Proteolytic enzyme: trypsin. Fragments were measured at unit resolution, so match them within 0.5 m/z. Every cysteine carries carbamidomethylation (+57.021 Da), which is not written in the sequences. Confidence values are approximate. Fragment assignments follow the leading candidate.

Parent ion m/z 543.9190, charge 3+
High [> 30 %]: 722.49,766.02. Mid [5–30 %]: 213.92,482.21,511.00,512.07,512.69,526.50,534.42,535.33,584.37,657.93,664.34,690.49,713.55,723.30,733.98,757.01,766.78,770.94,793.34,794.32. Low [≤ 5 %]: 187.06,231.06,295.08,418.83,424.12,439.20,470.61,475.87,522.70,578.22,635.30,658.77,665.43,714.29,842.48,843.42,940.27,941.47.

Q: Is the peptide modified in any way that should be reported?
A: Yes. To be listed: oxidation on M4.

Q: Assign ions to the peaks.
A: 439.20 [y3 +YEK], 526.50 [y8²⁺], 584.37 [y9²⁺ +D], 657.93 [y10²⁺ +M[Oxidation]], 722.49 [y11²⁺ +E], 482.21 [y11³⁺], 766.02 [y12²⁺ +S], 511.00 [y12³⁺], 187.06 [b2 +VS], 578.22 [b5 +EM[Oxidation]D], 475.87 [b8²⁺ +SER], 713.55 [y11-H2O²⁺], 757.01 [y12-H2O²⁺]

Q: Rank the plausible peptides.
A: {"VSEM[Oxidation]DSERLQYEK": "firm, 99%"}

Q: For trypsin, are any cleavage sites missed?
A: 1; cleavage was missed after R8.

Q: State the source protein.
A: Liprin-beta-1 (PPFIBP1, Q86W92), residues 214 to 226.

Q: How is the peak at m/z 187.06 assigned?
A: At m/z 187.06: b2, corresponding to the first 2 residues (VS), charge 1+.

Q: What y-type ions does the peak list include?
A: y3, y8, y9, y10, y11 and y12.